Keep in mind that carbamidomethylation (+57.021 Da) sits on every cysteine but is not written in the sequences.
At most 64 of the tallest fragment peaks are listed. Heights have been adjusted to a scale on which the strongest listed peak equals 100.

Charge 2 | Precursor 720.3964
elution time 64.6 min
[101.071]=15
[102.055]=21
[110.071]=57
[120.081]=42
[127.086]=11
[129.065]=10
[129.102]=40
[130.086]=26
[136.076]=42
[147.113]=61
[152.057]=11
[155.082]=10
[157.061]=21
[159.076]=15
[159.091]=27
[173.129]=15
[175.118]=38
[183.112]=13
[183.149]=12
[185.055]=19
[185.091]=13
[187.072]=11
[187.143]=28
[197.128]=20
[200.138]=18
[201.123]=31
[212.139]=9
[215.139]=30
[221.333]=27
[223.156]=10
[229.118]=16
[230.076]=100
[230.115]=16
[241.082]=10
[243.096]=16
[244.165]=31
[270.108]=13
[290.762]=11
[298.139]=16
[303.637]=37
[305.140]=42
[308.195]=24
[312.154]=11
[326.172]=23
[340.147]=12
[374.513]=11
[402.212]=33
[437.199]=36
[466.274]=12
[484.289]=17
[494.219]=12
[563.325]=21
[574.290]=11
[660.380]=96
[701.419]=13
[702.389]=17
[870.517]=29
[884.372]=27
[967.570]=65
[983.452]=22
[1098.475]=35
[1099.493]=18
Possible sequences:
- LTEEPPLPPPPPR, firm
Modifications: none; Chemical formula: C67H106N16O19; Mass error: -2.6 ppm; Backbone bonds with an ion: 7 of 12; Species: Homo sapiens; Precursor neutral mass: 1438.778 Da; Stretches of unproven order: L1-T2, P6-L7
Labelled peaks:
m/z 102.055: Imm-E
m/z 175.118: y1
m/z 187.143: a2
m/z 197.128: b2-18
m/z 215.139: b2
m/z 308.195: internal-PPL
m/z 326.172: b3-18
m/z 466.274: y4
m/z 484.289: y9(2+)
m/z 563.325: y5
m/z 660.380: y6
m/z 870.517: y8
m/z 967.570: y9

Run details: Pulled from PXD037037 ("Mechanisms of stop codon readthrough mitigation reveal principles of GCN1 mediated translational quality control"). The study's record names Caenorhabditis elegans and Homo sapiens. Digestion was done with trypsin. Precursors were fragmented using HCD; instrument: Q Exactive HF.